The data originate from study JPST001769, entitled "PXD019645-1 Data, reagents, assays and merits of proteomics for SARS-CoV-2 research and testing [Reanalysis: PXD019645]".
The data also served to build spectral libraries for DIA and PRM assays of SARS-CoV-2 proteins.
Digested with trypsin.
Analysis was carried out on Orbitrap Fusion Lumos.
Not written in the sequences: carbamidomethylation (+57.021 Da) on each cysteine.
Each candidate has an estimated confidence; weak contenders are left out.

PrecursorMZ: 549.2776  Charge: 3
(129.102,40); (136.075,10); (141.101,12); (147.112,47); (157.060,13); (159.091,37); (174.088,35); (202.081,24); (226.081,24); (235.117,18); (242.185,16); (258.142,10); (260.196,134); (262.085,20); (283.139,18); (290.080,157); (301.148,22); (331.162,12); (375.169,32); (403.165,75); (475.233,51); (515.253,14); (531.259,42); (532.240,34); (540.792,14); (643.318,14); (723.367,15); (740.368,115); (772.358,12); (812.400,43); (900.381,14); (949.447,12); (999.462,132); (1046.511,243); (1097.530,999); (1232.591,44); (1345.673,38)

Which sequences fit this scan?
* NSVLWPHSHNQAQK 99%

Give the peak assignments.
129.102 = y1-H2O, 147.112 = y1, 159.091 = W immonium, 174.088 = a2, 202.081 = b2, 258.142 = y2-NH3, 283.139 = b3-H2O, 301.148 = b3, 475.233 = y8 2+, 812.400 = y7, 1046.511 = y9, 1232.591 = y10, 1345.673 = y11